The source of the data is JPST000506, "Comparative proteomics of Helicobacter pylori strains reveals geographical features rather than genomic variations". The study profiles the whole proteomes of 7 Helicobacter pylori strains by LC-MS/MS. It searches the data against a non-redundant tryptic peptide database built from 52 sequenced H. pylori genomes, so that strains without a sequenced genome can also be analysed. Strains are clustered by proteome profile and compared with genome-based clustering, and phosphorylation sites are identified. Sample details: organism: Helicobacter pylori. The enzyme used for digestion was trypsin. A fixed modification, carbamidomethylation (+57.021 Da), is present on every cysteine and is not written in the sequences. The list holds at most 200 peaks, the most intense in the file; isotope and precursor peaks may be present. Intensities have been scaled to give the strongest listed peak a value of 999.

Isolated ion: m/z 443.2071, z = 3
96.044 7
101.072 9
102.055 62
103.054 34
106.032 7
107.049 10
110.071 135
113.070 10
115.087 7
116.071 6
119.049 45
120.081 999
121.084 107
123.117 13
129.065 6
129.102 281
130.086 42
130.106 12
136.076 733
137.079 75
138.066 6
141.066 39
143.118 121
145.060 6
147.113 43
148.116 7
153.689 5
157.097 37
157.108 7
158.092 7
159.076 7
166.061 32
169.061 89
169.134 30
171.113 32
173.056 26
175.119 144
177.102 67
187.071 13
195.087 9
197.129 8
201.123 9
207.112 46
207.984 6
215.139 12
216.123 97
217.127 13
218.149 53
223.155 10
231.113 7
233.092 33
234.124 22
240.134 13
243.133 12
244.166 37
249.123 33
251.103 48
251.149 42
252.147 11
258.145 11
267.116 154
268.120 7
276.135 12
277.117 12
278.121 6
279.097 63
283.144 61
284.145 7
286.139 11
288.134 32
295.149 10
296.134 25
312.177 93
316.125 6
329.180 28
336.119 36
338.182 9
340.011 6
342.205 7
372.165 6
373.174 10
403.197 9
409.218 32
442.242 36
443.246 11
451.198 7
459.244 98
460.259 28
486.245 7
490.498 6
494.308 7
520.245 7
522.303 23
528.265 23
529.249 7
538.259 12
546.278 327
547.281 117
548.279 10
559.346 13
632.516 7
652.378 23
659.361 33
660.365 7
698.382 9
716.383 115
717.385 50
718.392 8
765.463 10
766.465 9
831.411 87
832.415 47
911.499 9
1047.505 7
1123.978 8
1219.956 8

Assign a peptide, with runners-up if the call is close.
EGFYDGLSFHR
Assignment confidence: 0.99

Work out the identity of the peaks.
a1 (102.055), Imm-H (110.071), Imm-F (120.081), Imm-F M+1 (121.084), Imm-Y (136.076), Imm-Y M+1 (137.079), int GL-28 (143.118), int DG-28 (145.060), y1-18 (157.108), y1-17 (158.092), a2 (159.076), b2-18 (169.061), int GL (171.113), int DG (173.056), y1 (175.119), b2 (187.071), int LS (201.123), int GLS-18 (240.134), int YD-28 (251.103), int GLS (258.145), int YD (279.097), int DGL (286.139), y2-17 (295.149), y2 (312.177), b3-18 (316.125), int YDG (336.119), int SFH (372.165), int DGLS (373.174), y3 (459.244), y4-18 (528.265), y4-17 (529.249), y4 (546.278), y4 M+1 (547.281), y4 M+2 (548.279), y5 (659.361), y5 M+1 (660.365), y6 (716.383), y6 M+1 (717.385), y6 M+2 (718.392), y7 (831.411), y7 M+1 (832.415)

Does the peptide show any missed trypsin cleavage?
Zero.

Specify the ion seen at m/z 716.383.
m/z 716.383 = y6; the last 6 residues (GLSFHR), charge 1+.